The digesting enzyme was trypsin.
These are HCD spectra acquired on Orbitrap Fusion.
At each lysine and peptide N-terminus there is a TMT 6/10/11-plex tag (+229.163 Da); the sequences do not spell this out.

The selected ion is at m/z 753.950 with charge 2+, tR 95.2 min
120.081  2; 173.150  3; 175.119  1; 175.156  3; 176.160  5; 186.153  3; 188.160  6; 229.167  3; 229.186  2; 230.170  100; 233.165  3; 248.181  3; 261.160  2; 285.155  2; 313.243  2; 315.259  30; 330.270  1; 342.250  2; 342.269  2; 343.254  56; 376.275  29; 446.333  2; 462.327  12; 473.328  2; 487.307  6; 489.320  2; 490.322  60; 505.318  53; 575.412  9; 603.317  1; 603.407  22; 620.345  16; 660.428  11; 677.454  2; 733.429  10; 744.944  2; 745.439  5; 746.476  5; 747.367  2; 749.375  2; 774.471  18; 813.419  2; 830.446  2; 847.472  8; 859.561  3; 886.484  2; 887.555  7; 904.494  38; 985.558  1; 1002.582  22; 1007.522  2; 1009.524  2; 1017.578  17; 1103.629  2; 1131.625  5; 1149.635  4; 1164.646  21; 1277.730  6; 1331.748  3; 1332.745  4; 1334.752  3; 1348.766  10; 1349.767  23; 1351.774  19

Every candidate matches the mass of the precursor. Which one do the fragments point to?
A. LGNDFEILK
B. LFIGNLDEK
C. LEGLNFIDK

Final answer: B, LFIGNLDEK. Match counts for b and y ions: 4 for A, 16 for B and 4 for C.

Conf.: 99%
Peak labels: 376.275 = y1, 505.318 = y2, 620.345 = y3, 733.429 = y4, 847.472 = y5, 904.494 = y6, 1017.578 = y7, 1164.646 = y8, 343.254 = b1, 490.322 = b2, 603.407 = b3, 660.428 = b4, 774.471 = b5, 887.555 = b6, 1002.582 = b7, 1131.625 = b8, 487.307 = y2-18, 603.317 = y3-17, 830.446 = y5-17, 886.484 = y6-18, 985.558 = b7-17, 315.259 = a1, 462.327 = a2, 575.412 = a3, 746.476 = a5, 859.561 = a6, 1103.629 = a8, 744.944 = prec-18(2+), 745.439 = prec-17(2+), 233.165 = internal FI-28, 261.160 = internal FI, 285.155 = internal IGN, 120.081 = F immonium, 230.170 = cleaved tag